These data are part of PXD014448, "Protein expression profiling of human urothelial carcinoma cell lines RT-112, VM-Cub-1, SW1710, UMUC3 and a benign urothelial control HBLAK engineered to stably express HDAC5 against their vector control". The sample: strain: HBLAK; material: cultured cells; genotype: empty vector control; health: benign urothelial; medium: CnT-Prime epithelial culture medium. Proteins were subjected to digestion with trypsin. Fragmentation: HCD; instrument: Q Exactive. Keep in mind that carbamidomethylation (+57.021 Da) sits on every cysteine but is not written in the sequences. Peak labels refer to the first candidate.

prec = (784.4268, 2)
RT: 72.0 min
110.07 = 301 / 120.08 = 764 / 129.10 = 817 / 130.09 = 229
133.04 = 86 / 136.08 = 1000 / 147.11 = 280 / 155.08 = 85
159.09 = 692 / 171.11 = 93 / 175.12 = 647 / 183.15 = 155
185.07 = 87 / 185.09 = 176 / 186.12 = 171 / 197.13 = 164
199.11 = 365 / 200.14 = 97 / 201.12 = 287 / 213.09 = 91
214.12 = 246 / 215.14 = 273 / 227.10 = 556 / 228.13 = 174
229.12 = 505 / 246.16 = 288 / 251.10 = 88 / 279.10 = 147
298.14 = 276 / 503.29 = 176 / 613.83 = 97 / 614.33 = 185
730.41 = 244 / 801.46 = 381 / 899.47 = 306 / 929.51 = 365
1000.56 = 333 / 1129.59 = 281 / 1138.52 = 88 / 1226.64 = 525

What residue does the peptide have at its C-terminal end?
R, that is, arginine.

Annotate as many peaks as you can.
y1	175.12
y4	503.29
y6	730.41
y7	801.46
y8	929.51
y9	1000.56
y10	1129.59
y11	1226.64
y11++	613.83
b2	229.12
a2	201.12
int(PEA)	298.14

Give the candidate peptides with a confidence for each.
1) IDLPEAQANLSQLR - 99%

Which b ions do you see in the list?
b2.

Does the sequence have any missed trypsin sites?
Zero.

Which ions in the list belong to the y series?
y1, y4, y6, y7, y8, y9, y10 and y11.